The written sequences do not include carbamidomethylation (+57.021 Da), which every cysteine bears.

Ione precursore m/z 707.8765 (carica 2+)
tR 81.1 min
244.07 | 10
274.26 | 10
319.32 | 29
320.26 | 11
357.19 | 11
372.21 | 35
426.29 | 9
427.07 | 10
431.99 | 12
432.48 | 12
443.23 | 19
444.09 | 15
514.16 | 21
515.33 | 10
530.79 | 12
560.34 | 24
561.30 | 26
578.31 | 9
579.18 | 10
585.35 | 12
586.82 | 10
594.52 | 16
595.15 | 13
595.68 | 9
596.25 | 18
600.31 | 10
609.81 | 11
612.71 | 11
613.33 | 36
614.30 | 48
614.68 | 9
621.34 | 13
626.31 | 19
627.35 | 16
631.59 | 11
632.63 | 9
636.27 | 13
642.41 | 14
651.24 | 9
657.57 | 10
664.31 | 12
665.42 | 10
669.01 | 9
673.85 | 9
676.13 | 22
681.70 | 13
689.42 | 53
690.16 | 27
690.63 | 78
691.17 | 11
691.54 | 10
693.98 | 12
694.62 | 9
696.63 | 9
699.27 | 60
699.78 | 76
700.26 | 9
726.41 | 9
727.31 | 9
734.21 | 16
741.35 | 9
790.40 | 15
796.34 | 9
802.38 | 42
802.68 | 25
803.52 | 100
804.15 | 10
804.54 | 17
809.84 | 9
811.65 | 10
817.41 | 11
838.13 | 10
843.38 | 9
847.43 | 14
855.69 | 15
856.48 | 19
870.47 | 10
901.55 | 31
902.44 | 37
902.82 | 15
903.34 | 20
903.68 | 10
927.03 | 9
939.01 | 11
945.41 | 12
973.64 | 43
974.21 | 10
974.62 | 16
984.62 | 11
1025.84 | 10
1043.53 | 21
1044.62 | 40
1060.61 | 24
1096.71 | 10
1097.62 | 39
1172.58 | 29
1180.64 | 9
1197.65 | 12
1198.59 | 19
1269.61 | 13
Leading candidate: NEQAAVLEQLTAK - very strong, 99%
Formula: C60H103N17O22
Precursor error: -5.6 ppm
Bond coverage: 10 of 12
Assignments:
m/z 699.78: precursor-NH3++
m/z 699.27: precursor-H2O++
m/z 689.42: y6
m/z 802.38: y7
m/z 613.33: b6
m/z 372.21: b3
m/z 901.55: y8
m/z 319.32: y3
m/z 560.34: y5
m/z 514.16: b5
m/z 1043.53: y10
m/z 443.23: b4
m/z 596.25: b6-NH3
m/z 432.48: y4
m/z 1197.65: b11
m/z 244.07: b2
m/z 1096.71: b10
m/z 1180.64: b11-NH3
m/z 426.29: b4-NH3
m/z 726.41: b7

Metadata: Biological source: Prymnesium parvum. Protease for the digest: trypsin. MS2 spectra: CID, acquired on Orbitrap Fusion. Expect fragment mass errors of up to 0.5 m/z.